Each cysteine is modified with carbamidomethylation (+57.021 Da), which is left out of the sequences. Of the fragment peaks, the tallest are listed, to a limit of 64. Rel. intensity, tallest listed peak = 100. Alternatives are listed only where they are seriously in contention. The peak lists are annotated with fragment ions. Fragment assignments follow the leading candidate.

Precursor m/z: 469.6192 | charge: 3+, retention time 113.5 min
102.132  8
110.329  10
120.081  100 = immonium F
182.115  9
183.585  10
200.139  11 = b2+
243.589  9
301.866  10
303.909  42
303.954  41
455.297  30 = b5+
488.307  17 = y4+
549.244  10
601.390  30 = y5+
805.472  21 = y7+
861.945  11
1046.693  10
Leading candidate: KAALAFGFLDLLK
How sure: 0.90
PTMs: none
Chemical formula: C69H111N15O16
Calculated monoisotopic mass: 1405.8333 Da
Precursor mass error: +1.7 ppm
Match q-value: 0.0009
Taxon: Mus musculus

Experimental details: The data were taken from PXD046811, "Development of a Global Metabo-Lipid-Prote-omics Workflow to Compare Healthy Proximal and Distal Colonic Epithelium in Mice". Taxonomy: Mus musculus. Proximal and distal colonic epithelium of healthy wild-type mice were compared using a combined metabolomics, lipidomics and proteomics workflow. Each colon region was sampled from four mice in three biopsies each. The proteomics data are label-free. Sample details: genotype: wild type; health: healthy. Enzymatic digestion was performed using trypsin. Acquired on Q Exactive HF-X with HCD.